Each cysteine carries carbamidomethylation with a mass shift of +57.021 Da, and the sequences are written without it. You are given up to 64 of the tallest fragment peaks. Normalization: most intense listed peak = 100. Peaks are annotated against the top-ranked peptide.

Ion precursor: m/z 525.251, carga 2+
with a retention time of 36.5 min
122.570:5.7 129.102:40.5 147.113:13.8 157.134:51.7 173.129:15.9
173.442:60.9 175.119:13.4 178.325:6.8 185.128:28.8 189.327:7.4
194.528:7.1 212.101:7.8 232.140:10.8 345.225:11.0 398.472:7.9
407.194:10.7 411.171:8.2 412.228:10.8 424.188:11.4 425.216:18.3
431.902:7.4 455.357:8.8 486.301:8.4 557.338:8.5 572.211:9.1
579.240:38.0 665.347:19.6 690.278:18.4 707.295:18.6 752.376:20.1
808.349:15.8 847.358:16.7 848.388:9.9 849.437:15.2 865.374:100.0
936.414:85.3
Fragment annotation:
- 865.37: y8
- 936.41: y9
- 157.13: a2
- 129.10: y1-H2O
- 579.24: y5
- 185.13: b2
- 707.30: y6
- 690.28: y6-NH3
- 847.36: y8-H2O
- 808.35: y7
- 147.11: y1
- 424.19: y8-H2O 2+
- 407.19: y3
Likeliest peptide: IAGTQGDMEK
How sure: 0.99
Molecular formula: C42H72N12O17S | Calculated mass: 1048.4859 Da | Intensity explained: 60% | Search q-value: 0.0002 | Species: Mus musculus | Measured neutral mass: 1048.487 Da

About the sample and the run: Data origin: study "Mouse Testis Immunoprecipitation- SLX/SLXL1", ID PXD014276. This sample is of Mus musculus origin. The protein sample was treated with trypsin for digestion. Fragmentation technique: HCD.